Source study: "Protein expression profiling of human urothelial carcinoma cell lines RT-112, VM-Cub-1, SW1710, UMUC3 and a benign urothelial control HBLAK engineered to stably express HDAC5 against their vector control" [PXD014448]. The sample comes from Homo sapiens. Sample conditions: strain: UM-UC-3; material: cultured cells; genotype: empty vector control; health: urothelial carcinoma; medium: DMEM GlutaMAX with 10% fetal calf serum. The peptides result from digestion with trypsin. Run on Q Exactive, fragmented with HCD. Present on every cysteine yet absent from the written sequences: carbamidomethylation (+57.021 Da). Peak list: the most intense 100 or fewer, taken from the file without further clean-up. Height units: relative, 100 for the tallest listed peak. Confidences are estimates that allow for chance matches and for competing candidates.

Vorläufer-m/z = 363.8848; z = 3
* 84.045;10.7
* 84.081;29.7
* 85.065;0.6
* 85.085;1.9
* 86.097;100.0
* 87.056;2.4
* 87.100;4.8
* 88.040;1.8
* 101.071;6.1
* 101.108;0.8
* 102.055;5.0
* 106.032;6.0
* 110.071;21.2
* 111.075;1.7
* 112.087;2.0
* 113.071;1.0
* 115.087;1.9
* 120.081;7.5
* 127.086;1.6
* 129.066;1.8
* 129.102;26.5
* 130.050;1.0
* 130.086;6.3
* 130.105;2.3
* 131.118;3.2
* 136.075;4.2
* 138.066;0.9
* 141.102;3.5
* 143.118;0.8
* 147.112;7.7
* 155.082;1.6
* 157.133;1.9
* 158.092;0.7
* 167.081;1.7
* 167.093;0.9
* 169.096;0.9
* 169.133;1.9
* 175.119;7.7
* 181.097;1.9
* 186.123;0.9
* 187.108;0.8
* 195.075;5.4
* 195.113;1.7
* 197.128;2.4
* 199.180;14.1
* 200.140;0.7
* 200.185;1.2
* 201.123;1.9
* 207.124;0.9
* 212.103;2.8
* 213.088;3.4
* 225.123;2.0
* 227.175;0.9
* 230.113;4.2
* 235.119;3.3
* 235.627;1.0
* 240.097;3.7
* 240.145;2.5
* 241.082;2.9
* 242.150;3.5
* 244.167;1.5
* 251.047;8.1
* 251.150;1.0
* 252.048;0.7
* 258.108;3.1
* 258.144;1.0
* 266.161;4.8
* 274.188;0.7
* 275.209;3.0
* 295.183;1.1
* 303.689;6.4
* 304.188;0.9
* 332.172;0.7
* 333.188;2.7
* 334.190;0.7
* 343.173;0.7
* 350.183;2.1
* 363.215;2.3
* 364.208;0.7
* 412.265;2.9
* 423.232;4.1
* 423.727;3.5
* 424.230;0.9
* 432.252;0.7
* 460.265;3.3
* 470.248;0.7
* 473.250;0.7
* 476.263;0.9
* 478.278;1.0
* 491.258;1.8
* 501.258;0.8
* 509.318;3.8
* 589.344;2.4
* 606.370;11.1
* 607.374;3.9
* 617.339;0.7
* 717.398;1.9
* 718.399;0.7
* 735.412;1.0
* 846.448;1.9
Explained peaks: 147.112 = y(1); 275.209 = y(2); 412.265 = y(3); 509.318 = y(4); 606.370 = y(5); 303.689 = y(5)++; 735.412 = y(6); 227.175 = b(2); 129.102 = y(1)-H2O; 130.086 = y(1)-NH3; 589.344 = y(5)-NH3; 717.398 = y(6)-H2O; 846.448 = y(7)-NH3; 423.232 = y(7)-H2O++; 423.727 = y(7)-NH3++; 199.180 = a(2); 195.113 = internal PP; 207.124 = internal PH-CO; 230.113 = internal QE-CO; 235.119 = internal PH; 240.097 = internal QE-H2O; 242.150 = internal IQ; 258.108 = internal QE; 266.161 = internal HK; 332.172 = internal PPH; 363.215 = internal PHK; 460.265 = internal PPHK; 84.045 = imm(E-H2O); 84.081 = imm(K-NH3); 86.097 = imm(L/I); 101.071 = imm(Q); 101.108 = imm(K); 102.055 = imm(E); 110.071 = imm(H); 85.085 = imm(K-NH3) isotope; 87.100 = imm(L/I) isotope; 111.075 = imm(H) isotope; 130.105 = y(1)-H2O isotope; 200.185 = a(2) isotope; 304.188 = y(5)++ isotope; 424.230 = y(7)-NH3++ isotope; 607.374 = y(5) isotope; 718.399 = y(6)-H2O isotope
Candidates, best first: {"IIQEPPHKK": 0.99}
Modified residues: none; Molecular formula: C50H84N14O13; Theoretical neutral mass: 1088.6342 Da; Precursor mass error: -1.5 ppm; Matched intensity: 74%; Bond coverage: 7 of 8; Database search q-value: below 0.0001; Protein's organism: Homo sapiens; Measured neutral mass: 1088.633 Da; Order taken from the database: none